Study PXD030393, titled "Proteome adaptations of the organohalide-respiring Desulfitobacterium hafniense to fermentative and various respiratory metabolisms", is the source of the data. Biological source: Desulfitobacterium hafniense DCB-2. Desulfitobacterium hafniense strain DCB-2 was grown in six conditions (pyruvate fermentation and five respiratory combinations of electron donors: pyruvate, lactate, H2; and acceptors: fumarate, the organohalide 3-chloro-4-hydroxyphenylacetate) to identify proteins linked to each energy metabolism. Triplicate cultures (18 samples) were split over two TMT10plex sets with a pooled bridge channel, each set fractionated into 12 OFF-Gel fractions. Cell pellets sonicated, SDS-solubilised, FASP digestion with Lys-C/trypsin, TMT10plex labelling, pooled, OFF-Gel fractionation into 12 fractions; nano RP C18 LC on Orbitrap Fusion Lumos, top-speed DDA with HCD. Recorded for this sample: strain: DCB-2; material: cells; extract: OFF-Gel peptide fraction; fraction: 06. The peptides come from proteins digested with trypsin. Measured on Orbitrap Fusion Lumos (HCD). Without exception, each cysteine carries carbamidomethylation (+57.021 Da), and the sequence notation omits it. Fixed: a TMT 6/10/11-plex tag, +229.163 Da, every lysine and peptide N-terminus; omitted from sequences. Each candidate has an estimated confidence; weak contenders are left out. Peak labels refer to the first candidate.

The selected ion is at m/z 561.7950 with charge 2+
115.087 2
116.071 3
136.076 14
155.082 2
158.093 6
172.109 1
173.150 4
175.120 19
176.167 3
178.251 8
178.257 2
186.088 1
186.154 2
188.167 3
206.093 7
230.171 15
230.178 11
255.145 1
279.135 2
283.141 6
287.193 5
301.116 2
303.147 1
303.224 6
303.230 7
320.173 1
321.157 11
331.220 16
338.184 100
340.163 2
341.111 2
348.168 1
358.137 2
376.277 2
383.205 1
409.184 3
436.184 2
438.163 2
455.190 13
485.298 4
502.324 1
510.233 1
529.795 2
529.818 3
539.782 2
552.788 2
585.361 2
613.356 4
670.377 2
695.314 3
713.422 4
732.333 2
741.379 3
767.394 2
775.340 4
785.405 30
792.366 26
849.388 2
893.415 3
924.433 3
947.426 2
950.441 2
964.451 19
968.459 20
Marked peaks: 338.184: y2, 785.405: b6, 792.366: y7, 175.120: y1, 331.220: b1, 230.171: whole tag, 136.076: immonium Y, 455.190: internal PGQGD, 321.157: y2-NH3, 158.093: y1-NH3, 303.224: a1, 283.141: internal PGQ, 485.298: b3, 775.340: y7-NH3, 613.356: b4, 695.314: y6, 552.788: p-H2O++, 340.163: internal PGQG, 670.377: b5, 358.137: internal GQGD, 767.394: b6-H2O, 585.361: a4, 155.082: internal PG, 436.184: y3-NH3, 301.116: internal QGD, 320.173: y2-H2O, 510.233: y4, 186.088: internal GQ
Top candidate: TPGQGDYR [99%]
Modifications: only the fixed ones
Chemical formula: C45[13C]4H76N13[15N]O16
Calculated mass: 1121.5668 Da
Bond coverage: 7 of 7
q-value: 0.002
Observed mass: 1121.575 Da